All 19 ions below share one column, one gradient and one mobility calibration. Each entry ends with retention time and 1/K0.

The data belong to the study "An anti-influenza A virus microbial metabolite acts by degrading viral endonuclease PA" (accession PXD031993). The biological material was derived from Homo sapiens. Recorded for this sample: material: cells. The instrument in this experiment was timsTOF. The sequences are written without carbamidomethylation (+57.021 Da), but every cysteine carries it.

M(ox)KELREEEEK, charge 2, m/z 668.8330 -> 1/K0 0.977, RT 6.6 min
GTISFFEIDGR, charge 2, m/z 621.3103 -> 1/K0 0.935, RT 63.1 min
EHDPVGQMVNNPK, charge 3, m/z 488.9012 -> 1/K0 0.811, RT 15.7 min
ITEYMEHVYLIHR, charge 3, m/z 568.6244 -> 1/K0 0.843, RT 39.8 min
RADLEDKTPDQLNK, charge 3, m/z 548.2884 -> 1/K0 0.855, RT 11.6 min
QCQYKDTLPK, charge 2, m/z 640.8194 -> 1/K0 0.960, RT 11.0 min
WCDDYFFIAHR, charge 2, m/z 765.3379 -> 1/K0 1.043, RT 57.6 min
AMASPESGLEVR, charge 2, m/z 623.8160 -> 1/K0 0.930, RT 28.5 min
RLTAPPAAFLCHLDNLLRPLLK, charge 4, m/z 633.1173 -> 1/K0 0.910, RT 83.6 min
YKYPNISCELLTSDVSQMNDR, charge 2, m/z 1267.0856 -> 1/K0 1.339, RT 57.4 min
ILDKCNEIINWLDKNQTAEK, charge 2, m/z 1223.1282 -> 1/K0 1.337, RT 55.1 min
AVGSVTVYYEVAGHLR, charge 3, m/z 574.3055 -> 1/K0 0.880, RT 54.0 min
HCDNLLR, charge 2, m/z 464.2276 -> 1/K0 0.842, RT 9.9 min
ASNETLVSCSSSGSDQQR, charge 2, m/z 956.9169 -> 1/K0 1.112, RT 12.7 min
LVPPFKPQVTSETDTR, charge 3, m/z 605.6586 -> 1/K0 0.850, RT 36.5 min
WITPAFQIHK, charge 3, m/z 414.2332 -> 1/K0 0.770, RT 47.8 min
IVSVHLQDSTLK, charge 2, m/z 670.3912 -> 1/K0 1.006, RT 30.4 min
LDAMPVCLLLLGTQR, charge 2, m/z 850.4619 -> 1/K0 1.090, RT 85.2 min
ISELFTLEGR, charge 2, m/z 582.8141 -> 1/K0 0.897, RT 53.4 min